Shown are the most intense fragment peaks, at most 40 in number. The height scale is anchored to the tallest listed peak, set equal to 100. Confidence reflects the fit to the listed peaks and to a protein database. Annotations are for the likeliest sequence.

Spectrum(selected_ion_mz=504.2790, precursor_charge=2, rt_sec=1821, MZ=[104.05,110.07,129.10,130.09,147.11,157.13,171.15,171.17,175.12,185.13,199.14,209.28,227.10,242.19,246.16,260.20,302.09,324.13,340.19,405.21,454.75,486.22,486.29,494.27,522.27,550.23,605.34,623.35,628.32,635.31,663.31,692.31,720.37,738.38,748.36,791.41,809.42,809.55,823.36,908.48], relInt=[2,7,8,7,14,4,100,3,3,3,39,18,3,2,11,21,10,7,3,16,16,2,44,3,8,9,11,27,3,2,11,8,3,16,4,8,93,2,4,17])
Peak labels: y1 +K at 147.11, y2 +L at 260.20, y4 +PE at 486.29, y5 +H at 623.35, y6 +D at 738.38, y7 +A at 809.42, y7^2+ at 405.21, y8 +V at 908.48, y8^2+ at 454.75, b2 +VV at 199.14, b5 +ADH at 522.27, b7 +PE at 748.36, y1-H2O at 129.10, y1-NH3 at 130.09, y5-H2O at 605.34, y6-H2O at 720.37, y7-H2O at 791.41, a2 at 171.15, a3 at 242.19, a5 at 494.27, internal-PE at 227.10, internal-ADH at 324.13, internal-PEL at 340.19, immonium H at 110.07
Shortlist:
- VVADHPELK (prob. 0.99)
Explained intensity: 83%
Backbone bonds with an ion: 7 of 8
Organism: Liquorilactobacillus hordei
Observed mass: 1006.543 Da
Order not fixed by the main ion series: P6-E7

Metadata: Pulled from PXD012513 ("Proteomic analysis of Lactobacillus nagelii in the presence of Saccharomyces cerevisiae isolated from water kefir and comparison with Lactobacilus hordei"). Sample details: organism: Liquorilactobacillus hordei; strain: TMW 1.1822; material: whole culture cells; treatment: none (single culture); time: 10 hour; medium: water kefir medium. The protease used was trypsin. Peptides were fragmented with HCD and the spectra were recorded on Q Exactive HF.